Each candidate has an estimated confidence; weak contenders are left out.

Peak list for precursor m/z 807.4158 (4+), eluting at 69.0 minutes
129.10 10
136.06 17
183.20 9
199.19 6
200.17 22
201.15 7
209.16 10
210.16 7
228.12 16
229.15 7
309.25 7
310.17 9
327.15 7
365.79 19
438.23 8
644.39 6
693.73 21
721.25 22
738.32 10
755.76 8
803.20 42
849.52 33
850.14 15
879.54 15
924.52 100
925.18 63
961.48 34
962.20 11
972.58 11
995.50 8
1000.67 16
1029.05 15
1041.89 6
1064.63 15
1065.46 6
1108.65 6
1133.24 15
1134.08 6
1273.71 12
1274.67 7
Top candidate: QVVEPGAPALHAIADHFGANMIAADGTLQRR (strong)
Theoretical neutral mass: 3225.6465 Da | Precursor mass error: -3.9 ppm | Explained intensity: 59% | Bonds covered: 10 of 30 | Observed mass: 3225.634 Da | Order not fixed by the main ion series: Q1-V2, P5-A7, P8-A9, H11-A12, A14-D15, H16-D25, G26-R31
Peak labels: a2+ = 200.17, b2+ = 228.12, b3-H2O+ = 309.25, b3-NH3+ = 310.17, b3+ = 327.15, y6++ = 365.79, b4-H2O+ = 438.23, y21+++ = 755.76, p-H2O++++ = 803.20, b9+ = 849.52, y16++ = 879.54, y27+++ = 924.52, y28-H2O+++ = 961.48, y18++ = 972.58, y29+++ = 1000.67, y19++ = 1029.05, y21++ = 1133.24, y24++ = 1273.71

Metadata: Digestion: trypsin. Fragment spectra were generated by HCD and measured on Orbitrap Fusion. Fragment m/z values are accurate only to about 0.5.